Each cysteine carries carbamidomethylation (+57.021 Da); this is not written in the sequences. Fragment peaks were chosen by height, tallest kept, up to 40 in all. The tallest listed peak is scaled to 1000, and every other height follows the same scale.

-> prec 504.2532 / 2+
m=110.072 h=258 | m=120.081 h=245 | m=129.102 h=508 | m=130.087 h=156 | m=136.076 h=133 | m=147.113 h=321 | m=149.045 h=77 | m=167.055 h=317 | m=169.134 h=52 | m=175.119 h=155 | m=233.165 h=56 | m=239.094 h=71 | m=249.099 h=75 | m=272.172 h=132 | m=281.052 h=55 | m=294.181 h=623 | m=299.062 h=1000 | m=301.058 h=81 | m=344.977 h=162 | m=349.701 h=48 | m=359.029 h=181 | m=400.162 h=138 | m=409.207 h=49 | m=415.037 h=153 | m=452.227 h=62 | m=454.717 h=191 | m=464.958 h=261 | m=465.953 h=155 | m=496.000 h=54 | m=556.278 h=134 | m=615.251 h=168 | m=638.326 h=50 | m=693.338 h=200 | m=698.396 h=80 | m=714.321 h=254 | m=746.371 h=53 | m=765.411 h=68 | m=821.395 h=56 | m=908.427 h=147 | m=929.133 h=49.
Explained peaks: y1 147.11, y2 294.18, y3 409.21, y4 556.28, y5 693.34, y6 821.40, y7 908.43, y7²⁺ 454.72, b4 452.23, b6 714.32, y1-H2O 129.10, y1-NH3 130.09, internal-HFD 400.16, imm H 110.07, imm F 120.08
Potential peptides:
#1 VSQHFDFK	confident
Calculated monoisotopic mass: 1006.4872 Da | Precursor mass error: +4.6 ppm | Share of listed intensity explained: 48% | Source protein: Zinc finger protein 621 (ZNF621, Q6ZSS3) | Residues: 121-128

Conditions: Sample species: Homo sapiens. Fragmentation was done with HCD.